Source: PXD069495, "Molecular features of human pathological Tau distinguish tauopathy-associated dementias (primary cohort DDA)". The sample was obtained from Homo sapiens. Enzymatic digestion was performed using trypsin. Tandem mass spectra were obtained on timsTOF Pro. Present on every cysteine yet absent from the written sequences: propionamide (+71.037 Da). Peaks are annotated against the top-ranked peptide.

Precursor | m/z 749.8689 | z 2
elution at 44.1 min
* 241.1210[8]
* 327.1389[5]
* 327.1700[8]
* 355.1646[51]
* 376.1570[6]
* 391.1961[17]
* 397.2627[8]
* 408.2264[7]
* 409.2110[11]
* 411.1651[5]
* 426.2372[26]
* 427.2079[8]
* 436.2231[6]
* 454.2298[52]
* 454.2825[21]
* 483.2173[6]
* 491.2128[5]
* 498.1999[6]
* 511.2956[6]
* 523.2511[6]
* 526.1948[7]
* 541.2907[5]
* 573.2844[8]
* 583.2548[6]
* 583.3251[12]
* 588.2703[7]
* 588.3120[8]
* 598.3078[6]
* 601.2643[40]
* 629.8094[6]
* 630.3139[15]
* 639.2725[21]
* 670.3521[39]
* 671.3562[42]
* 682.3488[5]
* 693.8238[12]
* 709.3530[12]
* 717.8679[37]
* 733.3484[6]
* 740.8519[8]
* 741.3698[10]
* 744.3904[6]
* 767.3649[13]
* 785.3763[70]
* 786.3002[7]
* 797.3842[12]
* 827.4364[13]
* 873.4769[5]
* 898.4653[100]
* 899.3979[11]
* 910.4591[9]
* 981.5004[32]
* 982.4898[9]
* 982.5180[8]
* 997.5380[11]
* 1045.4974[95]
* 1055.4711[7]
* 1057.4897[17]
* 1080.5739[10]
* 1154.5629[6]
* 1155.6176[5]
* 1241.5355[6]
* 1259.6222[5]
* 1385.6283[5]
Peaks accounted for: nothing assigned
Putative peptide: not identified
Precursor neutral mass: 1497.723 Da